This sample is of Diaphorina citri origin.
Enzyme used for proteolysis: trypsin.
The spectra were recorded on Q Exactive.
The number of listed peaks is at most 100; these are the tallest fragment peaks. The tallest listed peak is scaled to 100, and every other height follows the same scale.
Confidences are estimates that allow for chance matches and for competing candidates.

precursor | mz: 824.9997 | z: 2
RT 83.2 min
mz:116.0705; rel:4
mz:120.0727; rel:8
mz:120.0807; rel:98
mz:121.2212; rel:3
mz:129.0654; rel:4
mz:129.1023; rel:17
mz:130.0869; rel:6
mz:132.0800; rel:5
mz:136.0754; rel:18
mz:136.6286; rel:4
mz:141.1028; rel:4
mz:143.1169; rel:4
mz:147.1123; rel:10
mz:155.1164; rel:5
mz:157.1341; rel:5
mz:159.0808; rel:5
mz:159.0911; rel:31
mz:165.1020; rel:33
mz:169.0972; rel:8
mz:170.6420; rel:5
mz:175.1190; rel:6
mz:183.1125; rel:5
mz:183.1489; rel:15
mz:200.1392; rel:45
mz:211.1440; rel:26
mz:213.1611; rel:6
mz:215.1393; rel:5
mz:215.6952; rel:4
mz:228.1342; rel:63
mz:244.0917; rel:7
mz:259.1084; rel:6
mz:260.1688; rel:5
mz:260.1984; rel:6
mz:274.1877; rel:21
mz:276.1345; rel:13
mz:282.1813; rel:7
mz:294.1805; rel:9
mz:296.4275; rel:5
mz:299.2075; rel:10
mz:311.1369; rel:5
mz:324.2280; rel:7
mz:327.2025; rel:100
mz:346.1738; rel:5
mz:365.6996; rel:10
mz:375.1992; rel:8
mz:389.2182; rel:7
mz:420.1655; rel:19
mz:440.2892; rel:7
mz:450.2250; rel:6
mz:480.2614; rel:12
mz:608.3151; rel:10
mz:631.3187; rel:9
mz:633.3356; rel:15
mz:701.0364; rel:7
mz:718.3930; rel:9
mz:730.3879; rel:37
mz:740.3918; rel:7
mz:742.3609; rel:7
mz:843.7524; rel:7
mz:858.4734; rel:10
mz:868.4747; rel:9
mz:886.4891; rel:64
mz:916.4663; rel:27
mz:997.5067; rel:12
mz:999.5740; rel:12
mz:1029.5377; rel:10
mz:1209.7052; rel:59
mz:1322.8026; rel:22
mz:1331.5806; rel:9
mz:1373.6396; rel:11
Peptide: NLVLPLIPALTEDLK, very strong
Mods: none; Chemical formula: C77H133N17O22; Precursor mass error: +2.3 ppm; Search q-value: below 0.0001; Source protein: LOW QUALITY PROTEIN: apolipophorins-like (LOC103505251, A0A3Q0IJI9); Position in protein: 2846-2860; Species: Diaphorina citri; Stretches of unproven order: N1-L2, P5-L6, P8-A9, L10-D13
Peak labels:
129.10,y1-H2O
130.09,y1-NH3
147.11,y1
200.14,a2
228.13,b2
260.20,y2
282.18,IPA internal
299.21,a3
324.23,LPL internal
327.20,b3
440.29,b4
718.39,y6
868.47,y8-H2O
886.49,y8
999.57,y9
1209.71,y11
1322.80,y12